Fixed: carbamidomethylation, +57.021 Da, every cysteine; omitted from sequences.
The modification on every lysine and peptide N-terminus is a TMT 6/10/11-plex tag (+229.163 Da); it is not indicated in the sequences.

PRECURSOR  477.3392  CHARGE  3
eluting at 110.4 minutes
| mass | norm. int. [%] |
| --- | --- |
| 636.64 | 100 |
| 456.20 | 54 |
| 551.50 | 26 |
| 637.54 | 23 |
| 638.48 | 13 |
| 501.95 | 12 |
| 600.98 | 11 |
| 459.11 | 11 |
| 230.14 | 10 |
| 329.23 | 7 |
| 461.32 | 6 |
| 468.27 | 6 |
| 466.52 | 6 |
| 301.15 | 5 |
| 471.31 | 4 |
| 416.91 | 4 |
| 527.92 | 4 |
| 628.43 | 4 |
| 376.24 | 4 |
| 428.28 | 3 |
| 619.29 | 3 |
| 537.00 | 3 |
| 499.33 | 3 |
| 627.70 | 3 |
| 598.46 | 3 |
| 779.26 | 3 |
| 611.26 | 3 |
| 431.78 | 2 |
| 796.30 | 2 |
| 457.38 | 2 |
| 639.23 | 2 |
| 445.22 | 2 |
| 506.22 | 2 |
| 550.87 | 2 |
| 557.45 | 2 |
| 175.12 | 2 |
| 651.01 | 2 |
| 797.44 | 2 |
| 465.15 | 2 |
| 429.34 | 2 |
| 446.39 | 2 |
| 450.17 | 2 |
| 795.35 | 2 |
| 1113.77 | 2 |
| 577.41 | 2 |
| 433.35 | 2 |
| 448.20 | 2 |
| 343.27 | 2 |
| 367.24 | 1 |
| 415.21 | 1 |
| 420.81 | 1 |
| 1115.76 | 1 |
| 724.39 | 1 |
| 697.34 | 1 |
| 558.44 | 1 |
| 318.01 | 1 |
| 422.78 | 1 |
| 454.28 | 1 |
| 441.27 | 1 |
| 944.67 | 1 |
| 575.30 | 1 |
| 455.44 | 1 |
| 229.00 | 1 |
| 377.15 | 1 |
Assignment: VVAVVKK
Confidence: very strong, 99%
PTMs: only the fixed ones
Share of listed intensity explained: 20%
Neutral mass: 1428.996 Da
Cleavage: one end was not made by the enzyme
Fragment assignments: a1 = 301.15, b1 = 329.23, y1 = 376.24, y1 13C = 377.15, y3++ = 416.91, b2 = 428.28, y4++ = 466.52, b3 = 499.33, y5++ = 501.95, b6++ = 527.92, y6++ = 551.50, b4 = 598.46

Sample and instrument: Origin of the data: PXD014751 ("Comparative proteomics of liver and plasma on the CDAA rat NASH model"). The sample was prepared from Rattus norvegicus. Liver homogenised, or plasma depleted of six abundant proteins; SDS denaturation, TCEP/iodoacetamide, acetone precipitation, trypsin/LysC digest, TMT labelling, high-pH reversed-phase fractionation into 8 fractions; nanoLC C18 75 cm, Orbitrap Fusion Lumos SPS-MS3. Recorded for this sample: strain: Han Wistar (RjHan:WI); time: 12 weeks on diet; diet: CDAA and CSAA animals mixed in one TMT plex. Proteolysis was carried out with trypsin. Tandem mass spectra were obtained on Orbitrap Fusion Lumos by means of CID fragmentation. Low-resolution MS/MS; allow 0.5 m/z on fragment masses.